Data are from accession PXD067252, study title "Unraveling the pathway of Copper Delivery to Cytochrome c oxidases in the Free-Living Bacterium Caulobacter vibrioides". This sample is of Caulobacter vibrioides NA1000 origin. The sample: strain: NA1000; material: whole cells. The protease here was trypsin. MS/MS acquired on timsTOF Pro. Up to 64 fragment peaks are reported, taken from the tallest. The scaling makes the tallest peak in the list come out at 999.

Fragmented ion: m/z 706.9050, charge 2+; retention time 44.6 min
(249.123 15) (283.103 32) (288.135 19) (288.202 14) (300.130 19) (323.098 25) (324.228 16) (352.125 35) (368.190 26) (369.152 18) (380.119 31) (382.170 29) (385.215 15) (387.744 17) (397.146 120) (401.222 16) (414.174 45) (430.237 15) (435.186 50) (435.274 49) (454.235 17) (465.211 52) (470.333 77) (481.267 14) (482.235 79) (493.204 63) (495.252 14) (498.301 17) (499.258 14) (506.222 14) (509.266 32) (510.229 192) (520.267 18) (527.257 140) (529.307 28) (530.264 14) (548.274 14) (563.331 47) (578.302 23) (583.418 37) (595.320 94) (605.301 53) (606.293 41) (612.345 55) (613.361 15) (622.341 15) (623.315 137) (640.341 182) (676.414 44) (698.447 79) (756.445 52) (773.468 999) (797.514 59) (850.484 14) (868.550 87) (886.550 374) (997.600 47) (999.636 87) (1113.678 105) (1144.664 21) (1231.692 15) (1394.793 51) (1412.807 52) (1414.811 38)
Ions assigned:
- y2 +LR, 288.202
- y3 +F, 435.274
- y4 +Q, 563.331
- y5 +I, 676.414
- y6 +P, 773.468
- y7 +L, 886.550
- y8 +L, 999.636
- y9 +N, 1113.678
- b4, 300.130
- b5 +N, 414.174
- b6 +L, 527.257
- b7 +L, 640.341
- b9 +PI, 850.484
- y6-NH3, 756.445
- b4-NH3, 283.103
- b5-NH3, 397.146
- b6-NH3, 510.229
- b7-NH3, 623.315
- a7, 612.345
- prec, 1412.807
- internal-LLP, 324.228
Matches:
  GGGQNLLPIQFLR 0.99
Molecular formula: C64H105N19O17
Calculated monoisotopic mass: 1411.7936 Da
Intensity explained: 66%
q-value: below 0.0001
Species: Caulobacter vibrioides
Observed mass: 1411.795 Da